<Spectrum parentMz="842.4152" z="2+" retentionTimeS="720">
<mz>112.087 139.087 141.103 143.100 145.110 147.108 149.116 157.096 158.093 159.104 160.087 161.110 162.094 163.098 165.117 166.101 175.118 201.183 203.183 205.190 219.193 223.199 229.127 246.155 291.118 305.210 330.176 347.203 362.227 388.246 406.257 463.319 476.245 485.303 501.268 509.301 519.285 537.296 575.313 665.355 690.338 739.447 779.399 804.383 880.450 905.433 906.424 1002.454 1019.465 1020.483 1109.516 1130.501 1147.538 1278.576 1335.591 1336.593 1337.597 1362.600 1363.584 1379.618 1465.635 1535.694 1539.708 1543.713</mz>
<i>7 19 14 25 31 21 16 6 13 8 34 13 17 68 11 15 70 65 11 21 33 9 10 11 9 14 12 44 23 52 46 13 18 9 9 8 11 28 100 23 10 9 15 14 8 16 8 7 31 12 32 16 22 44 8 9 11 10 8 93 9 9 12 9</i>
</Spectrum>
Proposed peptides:
1) (+304.21)-TMQNTNDVETAR	0.99
Modified residues: an iTRAQ 8-plex tag on the N-terminus
Chemical formula: C60[13C]7H114N21[15N]O26S
Calculated monoisotopic mass: 1682.8201 Da
Error: -2.5 ppm
Matched intensity: 45%
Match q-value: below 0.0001
Precursor neutral mass: 1682.816 Da
Residues the ladder does not order: none
Matched peaks: 575.31 y5; 175.12 y1; 406.26 b1; 1278.58 y11; 347.20 y3; 1109.52 b7; 1019.47 y9; 537.30 b2; 665.36 b3; 1147.54 y10; 476.25 y4; 905.43 y8; 1130.50 y10-NH3; 779.40 b4; 804.38 y7; 305.21 tag ion; 158.09 y1-NH3; 330.18 y3-NH3; 246.16 y2; 519.29 b2-H2O; 690.34 y6; 229.13 y2-NH3; 509.30 a2; 880.45 b5; 1002.45 y9-NH3; 112.09 imm. R-NH3

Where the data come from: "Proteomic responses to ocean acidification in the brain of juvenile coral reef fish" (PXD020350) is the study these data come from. The sample was prepared from Acanthochromis polyacanthus. Conditions of this sample: material: whole brain; time: juvenile, 5 weeks old; extract: protein, tryptic peptides, SCX fractionated; mixed channels: control and elevated CO2 (short-term, long-term, inter-generational) for sensitive and tolerant parental phenotypes. Protein cleavage by trypsin. MS used: Q Exactive HF.